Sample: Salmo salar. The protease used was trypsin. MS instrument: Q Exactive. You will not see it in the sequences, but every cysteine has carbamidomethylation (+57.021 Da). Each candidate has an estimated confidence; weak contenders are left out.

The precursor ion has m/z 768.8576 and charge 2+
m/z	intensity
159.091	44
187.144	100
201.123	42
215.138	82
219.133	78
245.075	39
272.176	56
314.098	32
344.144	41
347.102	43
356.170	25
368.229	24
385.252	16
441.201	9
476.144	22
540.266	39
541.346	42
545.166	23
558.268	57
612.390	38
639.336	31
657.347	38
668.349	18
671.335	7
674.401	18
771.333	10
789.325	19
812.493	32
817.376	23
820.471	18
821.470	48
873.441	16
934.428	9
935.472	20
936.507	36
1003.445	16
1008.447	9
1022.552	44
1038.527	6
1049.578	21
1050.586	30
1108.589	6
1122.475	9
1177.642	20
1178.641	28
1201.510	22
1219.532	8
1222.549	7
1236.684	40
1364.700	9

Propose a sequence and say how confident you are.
{"TLVDEVCADESVLS": "99%"}

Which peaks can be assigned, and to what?
187.144	a(2)
201.123	y(2)-H2O
215.138	b(2)
219.133	y(2)
344.144	int. VDE
347.102	int. CAD
476.144	int. CADE
540.266	b(5)-H2O
558.268	b(5)
639.336	b(6)-H2O
657.347	b(6)
817.376	b(7)
1003.445	b(9)
1201.510	b(11)-H2O
1219.532	b(11)

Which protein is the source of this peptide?
Albumin 1 (alb1, P21848), residues 277 to 290 (shared; other genes: 1).

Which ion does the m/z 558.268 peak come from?
That peak, m/z 558.268, is b(5): the first 5 residues (TLVDE), charge 1+.